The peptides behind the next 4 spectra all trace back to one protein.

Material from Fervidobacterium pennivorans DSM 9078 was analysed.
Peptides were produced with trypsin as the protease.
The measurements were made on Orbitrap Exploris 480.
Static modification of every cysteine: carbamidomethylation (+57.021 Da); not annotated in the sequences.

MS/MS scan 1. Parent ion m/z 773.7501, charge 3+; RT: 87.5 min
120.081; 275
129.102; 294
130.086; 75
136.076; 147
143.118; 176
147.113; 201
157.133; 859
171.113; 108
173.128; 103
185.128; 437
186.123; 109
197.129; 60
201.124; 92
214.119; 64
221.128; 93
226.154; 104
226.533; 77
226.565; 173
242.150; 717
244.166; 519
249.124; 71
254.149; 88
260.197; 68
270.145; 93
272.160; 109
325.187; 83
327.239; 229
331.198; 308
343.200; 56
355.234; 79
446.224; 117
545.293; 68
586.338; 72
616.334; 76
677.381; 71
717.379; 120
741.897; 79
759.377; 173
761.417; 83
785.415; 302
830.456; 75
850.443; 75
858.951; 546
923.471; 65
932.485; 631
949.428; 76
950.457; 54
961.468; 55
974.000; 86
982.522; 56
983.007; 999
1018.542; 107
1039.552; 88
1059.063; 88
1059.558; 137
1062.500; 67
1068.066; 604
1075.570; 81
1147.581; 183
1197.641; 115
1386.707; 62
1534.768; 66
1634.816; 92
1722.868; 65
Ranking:
  ALGLTFFSERPGNVLTAVN[Deamidated]SPK, 0.99
Peak annotations: 120.08 -> immonium F, 129.10 -> y1-H2O, 130.09 -> y1-NH3, 143.12 -> int. LG-CO, 147.11 -> y1, 157.13 -> a2, 171.11 -> int. LG, 185.13 -> b2, 186.12 -> int. NV-CO, 214.12 -> int. NV, 221.13 -> int. TF-CO, 226.15 -> y2-H2O, 242.15 -> b3, 244.17 -> y2, 249.12 -> int. TF, 254.15 -> int. GLT-H2O, 272.16 -> int. GLT, 327.24 -> a4, 331.20 -> y3, 355.23 -> b4, 446.22 -> y4, 545.29 -> y5, 616.33 -> y6, 677.38 -> y13++, 717.38 -> y7, 741.90 -> y14++, 785.42 -> y15++, 830.46 -> y8, 850.44 -> y16-NH3++, 858.95 -> y16++, 923.47 -> y17-H2O++, 932.49 -> y17++, 974.00 -> y18-H2O++, 983.01 -> y18++, 1039.55 -> y19++, 1059.06 -> y20-H2O++, 1059.56 -> y20-H2O++ M+1, 1068.07 -> y20++, 1197.64 -> y12

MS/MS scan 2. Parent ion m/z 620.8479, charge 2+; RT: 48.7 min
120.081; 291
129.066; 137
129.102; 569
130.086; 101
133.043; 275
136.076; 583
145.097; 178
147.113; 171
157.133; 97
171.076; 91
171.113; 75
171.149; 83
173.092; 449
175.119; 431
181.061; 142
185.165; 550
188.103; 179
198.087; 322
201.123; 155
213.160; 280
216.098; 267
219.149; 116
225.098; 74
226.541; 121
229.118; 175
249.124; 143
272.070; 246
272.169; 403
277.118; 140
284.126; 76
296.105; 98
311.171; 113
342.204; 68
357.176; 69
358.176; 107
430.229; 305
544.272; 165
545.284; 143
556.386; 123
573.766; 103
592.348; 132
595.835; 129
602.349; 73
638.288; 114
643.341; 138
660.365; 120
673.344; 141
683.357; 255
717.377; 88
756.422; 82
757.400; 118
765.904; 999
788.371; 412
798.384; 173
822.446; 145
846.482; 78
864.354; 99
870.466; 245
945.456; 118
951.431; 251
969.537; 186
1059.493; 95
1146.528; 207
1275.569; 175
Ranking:
  TAVVNLVNPGEK, 0.99
Peak annotations: 129.10 -> y1-H2O, 130.09 -> y1-NH3, 145.10 -> a2, 147.11 -> y1, 173.09 -> b2, 430.23 -> y4, 544.27 -> y5, 643.34 -> y6, 756.42 -> y7, 870.47 -> y8, 969.54 -> y9

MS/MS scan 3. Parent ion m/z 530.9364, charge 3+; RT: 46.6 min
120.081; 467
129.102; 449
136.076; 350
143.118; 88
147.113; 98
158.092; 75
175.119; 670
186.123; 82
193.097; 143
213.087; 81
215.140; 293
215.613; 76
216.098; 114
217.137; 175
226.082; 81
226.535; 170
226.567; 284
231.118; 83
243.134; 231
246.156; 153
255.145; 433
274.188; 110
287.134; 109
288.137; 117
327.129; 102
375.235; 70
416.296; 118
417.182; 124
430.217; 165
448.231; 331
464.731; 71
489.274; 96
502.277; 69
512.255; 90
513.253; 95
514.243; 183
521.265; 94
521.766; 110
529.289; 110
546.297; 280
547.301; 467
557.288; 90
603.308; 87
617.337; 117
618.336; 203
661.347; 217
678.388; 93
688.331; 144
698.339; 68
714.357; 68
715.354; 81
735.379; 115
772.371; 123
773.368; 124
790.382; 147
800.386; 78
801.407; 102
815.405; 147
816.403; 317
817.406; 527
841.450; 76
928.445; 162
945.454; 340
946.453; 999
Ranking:
  MLKEEGIENVW[Oxidation]AR, 0.90
Peak annotations: 158.09 -> y1-NH3, 175.12 -> y1, 217.14 -> a2, 246.16 -> y2, 430.22 -> y3-H2O, 448.23 -> y3, 502.28 -> b4, 514.24 -> b9-NH3++, 529.29 -> y4-H2O, 547.30 -> y4, 661.35 -> y5, 688.33 -> b6, 772.37 -> y6-H2O, 773.37 -> y6-NH3, 790.38 -> y6, 801.41 -> b7

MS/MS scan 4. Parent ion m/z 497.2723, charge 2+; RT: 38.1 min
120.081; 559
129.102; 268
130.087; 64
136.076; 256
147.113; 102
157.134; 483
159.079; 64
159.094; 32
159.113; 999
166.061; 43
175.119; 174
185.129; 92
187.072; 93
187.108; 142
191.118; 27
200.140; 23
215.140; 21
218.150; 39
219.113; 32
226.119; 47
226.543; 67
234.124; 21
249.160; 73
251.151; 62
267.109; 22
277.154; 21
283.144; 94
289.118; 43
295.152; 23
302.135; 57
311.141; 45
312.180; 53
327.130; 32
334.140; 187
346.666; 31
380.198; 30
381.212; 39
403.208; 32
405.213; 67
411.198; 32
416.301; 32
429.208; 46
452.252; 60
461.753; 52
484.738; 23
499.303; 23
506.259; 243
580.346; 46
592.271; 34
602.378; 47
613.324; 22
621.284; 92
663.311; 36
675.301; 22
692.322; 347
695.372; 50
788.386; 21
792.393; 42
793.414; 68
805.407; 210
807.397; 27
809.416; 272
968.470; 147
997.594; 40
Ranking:
  AINDKAYAK, 0.99
Peak annotations: 129.10 -> y1-H2O, 130.09 -> y1-NH3, 136.08 -> immonium Y, 147.11 -> y1, 157.13 -> a2, 185.13 -> b2, 200.14 -> y2-H2O, 218.15 -> y2, 381.21 -> y3, 405.21 -> y7++, 429.21 -> int. NDKA, 452.25 -> y4, 461.75 -> y8++, 580.35 -> y5, 695.37 -> y6, 792.39 -> y7-NH3, 809.42 -> y7

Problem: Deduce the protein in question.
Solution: Serine-pyruvate aminotransferase/archaeal aspartate aminotransferase (Ferpe_0342, H9UAE0).

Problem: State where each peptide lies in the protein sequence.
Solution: TAVVNLVNPGEK (69-80), AINDKAYAK (203-211), MLKEEGIENVWAR (252-264), ALGLTFFSERPGNVLTAVNSPK (278-299).

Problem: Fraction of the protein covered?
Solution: 56 of 380 residues (15%).